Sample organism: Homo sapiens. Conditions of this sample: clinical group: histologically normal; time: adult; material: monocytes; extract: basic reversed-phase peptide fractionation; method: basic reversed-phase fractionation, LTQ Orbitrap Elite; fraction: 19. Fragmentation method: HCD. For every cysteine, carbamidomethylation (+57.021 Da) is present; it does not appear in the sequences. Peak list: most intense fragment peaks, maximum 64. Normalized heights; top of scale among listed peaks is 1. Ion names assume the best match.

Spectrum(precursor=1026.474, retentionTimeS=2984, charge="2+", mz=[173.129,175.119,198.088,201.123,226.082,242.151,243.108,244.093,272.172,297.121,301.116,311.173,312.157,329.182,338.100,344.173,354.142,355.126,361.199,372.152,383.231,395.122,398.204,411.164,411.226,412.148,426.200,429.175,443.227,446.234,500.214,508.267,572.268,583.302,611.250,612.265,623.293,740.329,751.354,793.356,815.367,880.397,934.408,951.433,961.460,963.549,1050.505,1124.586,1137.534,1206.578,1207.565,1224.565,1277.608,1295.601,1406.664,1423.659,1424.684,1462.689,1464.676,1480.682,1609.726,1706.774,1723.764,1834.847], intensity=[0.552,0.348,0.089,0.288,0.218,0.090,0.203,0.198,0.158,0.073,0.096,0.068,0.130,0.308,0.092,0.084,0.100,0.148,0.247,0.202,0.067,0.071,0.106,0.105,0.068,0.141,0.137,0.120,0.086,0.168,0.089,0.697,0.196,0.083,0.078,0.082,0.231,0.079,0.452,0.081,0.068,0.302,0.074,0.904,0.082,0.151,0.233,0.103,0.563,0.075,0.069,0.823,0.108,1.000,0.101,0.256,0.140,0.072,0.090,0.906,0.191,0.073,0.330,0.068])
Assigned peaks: 173.129: a2, 175.119: y1, 201.123: b2, 226.082: int NE-H2O, 242.151: int LQ, 243.108: int QN, 244.093: int NE, 301.116: int NEG, 311.173: b3-H2O, 312.157: b3-NH3, 329.182: b3, 344.173: y2-NH3, 354.142: int QNE-H2O, 361.199: y2, 372.152: int QNE, 426.200: b4-NH3, 429.175: int QNEG, 443.227: b4, 508.267: y3, 572.268: b5, 612.265: b6-NH3, 623.293: y4, 740.329: b7-NH3, 751.354: y5, 880.397: y6, 934.408: y7-NH3, 951.433: y7, 1050.505: y8, 1137.534: y9, 1224.565: y10, 1295.601: y11, 1423.659: y12, 1480.682: y13, 1609.726: y14, 1723.764: y15
Best match: SLQNEGQASSVAEQDFWR, 99%
Modifications: none; Theoretical neutral mass: 2050.9344 Da; Explained intensity: 79%; Source protein: TRAF-type zinc finger domain-containing protein 1 (TRAFD1, O14545); Neutral mass: 2050.933 Da